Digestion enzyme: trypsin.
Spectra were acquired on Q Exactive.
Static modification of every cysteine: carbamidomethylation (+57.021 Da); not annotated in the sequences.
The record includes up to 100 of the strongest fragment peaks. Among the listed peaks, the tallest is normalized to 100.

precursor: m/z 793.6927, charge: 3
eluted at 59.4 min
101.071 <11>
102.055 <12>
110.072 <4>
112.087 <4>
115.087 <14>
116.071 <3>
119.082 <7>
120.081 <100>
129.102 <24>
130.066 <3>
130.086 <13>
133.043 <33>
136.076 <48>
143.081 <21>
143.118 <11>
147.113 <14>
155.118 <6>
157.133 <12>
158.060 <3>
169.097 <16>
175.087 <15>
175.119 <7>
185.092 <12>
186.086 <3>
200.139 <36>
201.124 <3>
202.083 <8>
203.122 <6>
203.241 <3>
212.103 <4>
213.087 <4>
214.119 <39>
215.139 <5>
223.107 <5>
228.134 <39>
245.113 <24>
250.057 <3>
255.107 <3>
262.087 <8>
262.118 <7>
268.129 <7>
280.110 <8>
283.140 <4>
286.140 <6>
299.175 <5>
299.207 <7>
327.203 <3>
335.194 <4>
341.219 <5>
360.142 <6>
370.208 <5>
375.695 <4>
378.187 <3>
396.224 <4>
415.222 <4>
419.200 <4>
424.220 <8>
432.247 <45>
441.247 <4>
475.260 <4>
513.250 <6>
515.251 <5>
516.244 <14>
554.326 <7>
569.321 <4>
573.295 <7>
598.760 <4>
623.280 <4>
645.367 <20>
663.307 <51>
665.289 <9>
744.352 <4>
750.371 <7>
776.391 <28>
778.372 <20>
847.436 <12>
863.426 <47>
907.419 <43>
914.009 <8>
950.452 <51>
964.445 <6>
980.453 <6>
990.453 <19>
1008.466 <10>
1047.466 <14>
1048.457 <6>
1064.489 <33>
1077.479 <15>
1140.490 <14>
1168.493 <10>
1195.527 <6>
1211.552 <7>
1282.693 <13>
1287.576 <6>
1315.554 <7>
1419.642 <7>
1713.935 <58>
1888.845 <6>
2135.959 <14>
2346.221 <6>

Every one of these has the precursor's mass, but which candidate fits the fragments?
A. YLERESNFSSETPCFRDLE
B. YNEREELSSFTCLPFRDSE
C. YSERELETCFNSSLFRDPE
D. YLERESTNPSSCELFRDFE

Answer: C, YSERELETCFNSSLFRDPE. Count of matched b and y ions: 1 for A, 1 for B, 15 for C and 2 for D.

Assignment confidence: 99%
Peak identities: 245.11 -> y2 +PE, 360.14 -> y3 +D, 516.24 -> y4 +R, 663.31 -> y5 +F, 776.39 -> y6 +L, 863.43 -> y7 +S, 950.45 -> y8 +S, 1064.49 -> y9 +N, 1211.55 -> y10 +F, 665.29 -> b5, 778.37 -> b6 +L, 907.42 -> b7 +E, 1008.47 -> b8 +T, 1168.49 -> b9 +C, 1315.55 -> b10 +F, 1047.47 -> y9-NH3, 990.45 -> b8-H2O, 223.11 -> a2, 1140.49 -> a9, 185.09 -> int DP-CO, 201.12 -> int SL, 202.08 -> int NS, 213.09 -> int DP, 262.09 -> int TC, 262.12 -> int FN, 102.06 -> imm(E), 112.09 -> imm(R-NH3), 120.08 -> imm(F), 133.04 -> imm(C(cam)), 136.08 -> imm(Y)
Apparently also in the isolation window: AAAINIIPSTTGAAKAVGEVLPSTK, 3+, precursor 794.12. Ions: 143.08 -> b2, 147.11 -> y1, 214.12 -> b3, 327.20 -> b4, 335.19 -> y3, 432.25 -> y4, 441.25 -> b5, 554.33 -> b6, 1713.94 -> y18